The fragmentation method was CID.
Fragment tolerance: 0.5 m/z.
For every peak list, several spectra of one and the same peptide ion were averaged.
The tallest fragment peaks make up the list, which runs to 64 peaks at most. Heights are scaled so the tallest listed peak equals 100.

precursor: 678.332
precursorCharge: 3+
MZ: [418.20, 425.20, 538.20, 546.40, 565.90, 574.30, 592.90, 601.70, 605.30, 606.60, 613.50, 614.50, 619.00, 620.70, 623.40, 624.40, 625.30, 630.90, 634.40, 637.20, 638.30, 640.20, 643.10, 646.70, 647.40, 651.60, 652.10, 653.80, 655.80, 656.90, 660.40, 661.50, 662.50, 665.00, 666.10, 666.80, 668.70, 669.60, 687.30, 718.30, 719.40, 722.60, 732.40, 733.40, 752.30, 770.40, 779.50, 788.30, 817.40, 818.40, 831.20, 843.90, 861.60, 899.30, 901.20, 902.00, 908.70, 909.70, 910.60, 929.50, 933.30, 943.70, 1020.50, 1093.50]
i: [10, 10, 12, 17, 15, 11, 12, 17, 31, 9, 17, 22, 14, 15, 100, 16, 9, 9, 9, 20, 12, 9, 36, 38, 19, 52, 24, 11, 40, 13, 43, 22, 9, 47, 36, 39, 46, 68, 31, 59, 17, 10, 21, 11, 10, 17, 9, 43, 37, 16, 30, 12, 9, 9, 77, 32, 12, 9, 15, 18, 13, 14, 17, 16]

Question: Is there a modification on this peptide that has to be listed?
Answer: No modification to report.

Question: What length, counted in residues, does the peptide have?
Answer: Its length is 18 residues.

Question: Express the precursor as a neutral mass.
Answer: 2031.974 Da, found by subtracting 1.00728 from the m/z and multiplying the difference by 3.

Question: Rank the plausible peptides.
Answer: TLDEDITPQSSNWQTVAK
Match probability: 0.99

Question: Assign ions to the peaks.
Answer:
* 418.20 = y4
* 546.40 = y5
* 574.30 = b5
* 623.40 = y11(2+)
* 651.60 = b12(2+)
* 687.30 = b6
* 732.40 = y6
* 733.40 = y6 M+1
* 770.40 = b7-H2O
* 788.30 = b7 or y14(2+)
* 908.70 = b16(2+)
* 933.30 = y8
* 1020.50 = y9